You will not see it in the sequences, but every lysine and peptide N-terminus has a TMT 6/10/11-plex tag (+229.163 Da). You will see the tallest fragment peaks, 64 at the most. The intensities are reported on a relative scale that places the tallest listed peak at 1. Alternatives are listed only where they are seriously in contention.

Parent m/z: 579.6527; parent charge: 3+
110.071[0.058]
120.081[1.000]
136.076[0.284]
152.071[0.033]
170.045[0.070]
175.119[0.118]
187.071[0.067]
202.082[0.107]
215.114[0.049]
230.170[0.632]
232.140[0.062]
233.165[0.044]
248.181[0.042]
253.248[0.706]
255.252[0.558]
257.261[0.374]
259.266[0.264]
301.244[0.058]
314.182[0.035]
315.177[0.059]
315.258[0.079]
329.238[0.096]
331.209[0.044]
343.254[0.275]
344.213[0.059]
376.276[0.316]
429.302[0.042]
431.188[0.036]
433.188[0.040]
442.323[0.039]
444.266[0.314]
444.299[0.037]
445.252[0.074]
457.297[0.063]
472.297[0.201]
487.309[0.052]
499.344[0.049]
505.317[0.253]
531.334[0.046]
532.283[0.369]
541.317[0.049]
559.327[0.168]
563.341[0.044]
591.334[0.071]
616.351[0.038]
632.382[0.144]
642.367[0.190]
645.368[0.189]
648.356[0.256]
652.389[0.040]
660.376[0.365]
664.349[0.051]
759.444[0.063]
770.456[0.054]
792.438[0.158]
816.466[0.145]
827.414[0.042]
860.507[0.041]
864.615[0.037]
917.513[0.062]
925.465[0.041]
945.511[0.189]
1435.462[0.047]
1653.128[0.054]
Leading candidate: IESTVGEFLSNVGR
Reliability: 0.99
Mods: only the fixed ones; Elemental formula: C73[13C]4H126N19[15N]O25; Calculated monoisotopic mass: 1735.9308 Da; Mass error: +3.2 ppm; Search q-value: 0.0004; Taxon: Pisum sativum; Measured neutral mass: 1735.936 Da
Interpreted peaks: 175.119 y(1), 232.140 y(2), 331.209 y(3), 445.252 y(4), 532.283 y(5), 645.368 y(6), 792.438 y(7), 343.254 b(1), 472.297 b(2), 559.327 b(3), 660.376 b(4), 759.444 b(5), 816.466 b(6), 945.511 b(7), 215.114 y(2)-NH3, 314.182 y(3)-NH3, 541.317 b(3)-H2O, 642.367 b(4)-H2O, 315.258 a(1), 444.299 a(2), 531.334 a(3), 632.382 a(4), 917.513 a(7), 187.071 internal GE, 202.082 internal SN, 120.081 imm. F, 230.170 tag ion

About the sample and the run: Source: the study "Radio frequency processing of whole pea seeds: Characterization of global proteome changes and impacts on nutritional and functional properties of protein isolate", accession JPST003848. The sample analysed here came from Lathyrus oleraceus subsp. oleraceus. Conditions of this sample: material: seed protein isolate. Digestion of the proteins employed trypsin. The mass spectrometer was Q Exactive.